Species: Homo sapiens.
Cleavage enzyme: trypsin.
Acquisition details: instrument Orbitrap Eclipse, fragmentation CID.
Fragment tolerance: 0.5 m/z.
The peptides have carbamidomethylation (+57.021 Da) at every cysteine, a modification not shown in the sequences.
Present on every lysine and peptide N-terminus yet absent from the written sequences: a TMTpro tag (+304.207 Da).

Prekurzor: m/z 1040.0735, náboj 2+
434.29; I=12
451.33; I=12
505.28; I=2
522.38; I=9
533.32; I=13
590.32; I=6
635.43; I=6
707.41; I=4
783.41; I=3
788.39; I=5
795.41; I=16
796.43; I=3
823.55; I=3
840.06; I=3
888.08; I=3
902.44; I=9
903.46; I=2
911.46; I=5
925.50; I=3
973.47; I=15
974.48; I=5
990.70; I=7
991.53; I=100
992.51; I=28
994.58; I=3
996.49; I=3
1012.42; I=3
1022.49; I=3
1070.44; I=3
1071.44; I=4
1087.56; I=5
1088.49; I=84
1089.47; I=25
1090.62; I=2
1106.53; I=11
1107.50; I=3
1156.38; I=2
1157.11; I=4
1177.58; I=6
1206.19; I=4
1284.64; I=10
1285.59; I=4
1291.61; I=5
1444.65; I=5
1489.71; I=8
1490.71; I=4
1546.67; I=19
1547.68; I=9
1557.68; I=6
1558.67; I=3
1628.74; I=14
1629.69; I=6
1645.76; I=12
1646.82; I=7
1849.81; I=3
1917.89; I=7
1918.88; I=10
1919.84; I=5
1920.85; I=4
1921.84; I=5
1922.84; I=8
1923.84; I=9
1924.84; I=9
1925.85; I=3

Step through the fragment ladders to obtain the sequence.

The precursor ion at m/z 1040.0735 carries charge 2+, so its neutral mass is 2078.132 Da.

Beginning at water plus a proton (19.018), read the y ions from the C-terminus:
y1 451.33: +432.31 = K(+304.21)
y2 522.38: +71.05 = A
y3 635.43: +113.05 = L/I
y4 795.41: +159.98 = C(+57.02)
y6 991.53: +196.12 = possibly P + V (order not shown)
y7 1106.53: +115.00 = D
y8 1177.58: +71.05 = A
y9 1291.61: +114.03 = N
y11 1489.71: +198.10 = possibly P + T, or V + V (order not shown)
y12 1546.67: +56.96 = G
y13 1645.76: +99.09 = V
The last y ion falls 433.38 short of MH+, which corresponds to E with the terminal +304.21

b ions: N-terminus first, starting mass one proton (1.007):
b1 434.29: +433.28 = E with the terminal +304.21
b2 533.32: +99.03 = V
b3 590.32: +57.00 = G
b5 788.39: +198.07 = possibly P + T, or V + V (order not shown)
b6 902.44: +114.05 = N
b7 973.47: +71.03 = A
b8 1088.49: +115.02 = D
b10 1284.64: +196.15 = possibly P + V (order not shown)
b11 1444.65: +160.01 = C(+57.02)
b12 1557.68: +113.03 = L/I
b13 1628.74: +71.06 = A
Gap from the last b ion to MH+ - H2O: 432.39 = K(+304.21)

The steps fix EVG[gap 198.07]NAD[gap 196.15]CLAK, where a mass stands for residues that they leave open. Read L as L or I.

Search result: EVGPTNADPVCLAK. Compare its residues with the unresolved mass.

The gap of 198.07 is PT, calculated 198.100.
The gap of 196.15 is PV, calculated 196.121.
Total: 2078.133 Da calculated, 2078.132 Da from the precursor.

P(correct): 99%
Fragment assignments: 451.33: y1+ +K | 522.38: y2+ +A | 635.43: y3+ +L | 795.41: y4+ +C | 991.53: y6+ +PV | 1106.53: y7+ +D | 1177.58: y8+ +A | 1291.61: y9+ +N | 1489.71: y11+ +PT | 1546.67: y12+ +G | 1645.76: y13+ +V | 823.55: y13++ | 434.29: b1+ +E | 533.32: b2+ +V | 590.32: b3+ +G | 788.39: b5+ +PT | 902.44: b6+ +N | 973.47: b7+ +A | 1088.49: b8+ +D | 1284.64: b10+ +PV | 1444.65: b11+ +C | 1557.68: b12+ +L | 1628.74: b13+ +A | 1070.44: b8-H2O+ | 1071.44: b8-NH3+ | 796.43: y4+ 13C | 903.46: b6+ 13C | 992.51: y6+ 13C | 1089.47: b8+ 13C | 1107.50: y7+ 13C | 1285.59: b10+ 13C | 1490.71: y11+ 13C | 1547.68: y12+ 13C | 1558.67: b12+ 13C | 1629.69: b13+ 13C | 1646.82: y13+ 13C